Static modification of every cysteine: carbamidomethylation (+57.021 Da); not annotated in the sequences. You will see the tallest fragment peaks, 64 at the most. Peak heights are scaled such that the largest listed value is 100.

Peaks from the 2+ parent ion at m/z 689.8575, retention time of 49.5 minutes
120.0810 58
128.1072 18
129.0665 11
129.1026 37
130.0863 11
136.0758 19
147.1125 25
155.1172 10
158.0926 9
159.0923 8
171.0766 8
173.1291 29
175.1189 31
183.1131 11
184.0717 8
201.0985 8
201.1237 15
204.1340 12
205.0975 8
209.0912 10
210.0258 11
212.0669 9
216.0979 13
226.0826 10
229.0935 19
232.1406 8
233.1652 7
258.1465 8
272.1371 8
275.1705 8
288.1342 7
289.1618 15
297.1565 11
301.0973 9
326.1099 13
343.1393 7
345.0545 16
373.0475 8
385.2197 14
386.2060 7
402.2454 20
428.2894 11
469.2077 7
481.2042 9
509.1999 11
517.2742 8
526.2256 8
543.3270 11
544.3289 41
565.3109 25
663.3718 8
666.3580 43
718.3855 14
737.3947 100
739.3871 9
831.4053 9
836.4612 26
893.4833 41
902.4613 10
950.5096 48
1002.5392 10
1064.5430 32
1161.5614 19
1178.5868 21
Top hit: VTNNGGVATYLNR
Estimated probability: 0.99
Not ruled out: none
Mods: none
Calculated mass: 1377.7001 Da
Intensity explained: 54%
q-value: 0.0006
Neutral mass: 1377.700 Da
Peak labels:
y(6)+: 737.3947
y(9)+: 950.5096
y(5)+: 666.3580
y(8)+: 893.4833
y(10)+: 1064.5430
y(1)+: 175.1189
a(2)+: 173.1291
y(7)+: 836.4612
y(4)+: 565.3109
y(11)+: 1178.5868
y(3)+: 402.2454
int. NN: 229.0935
immonium Y: 136.0758
y(11)-NH3+: 1161.5614
y(2)+: 289.1618
b(2)+: 201.1237
y(3)-NH3+: 385.2197
int. TN: 216.0979
b(2)-H2O+: 183.1131
b(3)-H2O+: 297.1565
y(1)-NH3+: 158.0926
y(2)-NH3+: 272.1371
b(6)-NH3+: 526.2256
int. NN-CO: 201.0985
b(5)-NH3+: 469.2077

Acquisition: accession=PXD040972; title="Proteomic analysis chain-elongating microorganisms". The peptides come from proteins digested with trypsin. Note that the data were acquired on Q Exactive with HCD fragmentation.